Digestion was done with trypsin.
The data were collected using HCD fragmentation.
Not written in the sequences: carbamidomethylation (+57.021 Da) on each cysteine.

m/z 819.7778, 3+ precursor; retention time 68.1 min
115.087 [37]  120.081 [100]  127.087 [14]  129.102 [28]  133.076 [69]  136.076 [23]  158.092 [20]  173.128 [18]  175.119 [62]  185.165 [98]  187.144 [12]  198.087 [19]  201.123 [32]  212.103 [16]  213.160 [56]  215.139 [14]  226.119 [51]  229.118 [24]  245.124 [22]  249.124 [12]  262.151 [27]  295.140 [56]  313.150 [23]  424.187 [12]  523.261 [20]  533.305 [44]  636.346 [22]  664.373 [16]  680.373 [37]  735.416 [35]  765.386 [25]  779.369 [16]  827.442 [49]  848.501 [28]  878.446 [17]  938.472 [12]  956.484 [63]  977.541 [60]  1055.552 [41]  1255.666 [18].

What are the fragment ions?
175.119	y1
262.151	y2
533.305	y5
680.373	y6
827.442	y7
956.484	y8
1055.552	y9
1255.666	y11
213.160	b2
664.373	b6
735.416	b7
848.501	b8
977.541	b9
158.092	y1-NH3
245.124	y2-NH3
938.472	y8-H2O
636.346	b12-H2O++
185.165	a2
173.128	SL-CO internal
187.144	TL-CO internal
201.123	SL internal
215.139	TL internal
226.119	PQ internal
229.118	VE internal
295.140	PQS-H2O internal
313.150	PQS internal
424.187	EFF internal
120.081	immonium F

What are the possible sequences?
VIVNTHAIEPQSLVEFFGTLSR 99%

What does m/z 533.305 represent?
The peak at m/z 533.305 comes from y5, that is, the last 5 residues (GTLSR), charge 1+.

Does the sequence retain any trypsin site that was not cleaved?
Zero.

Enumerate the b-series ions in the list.
b2, b6, b7, b8 and b9.

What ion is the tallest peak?
m/z 120.081: immonium F, the immonium ion of phenylalanine.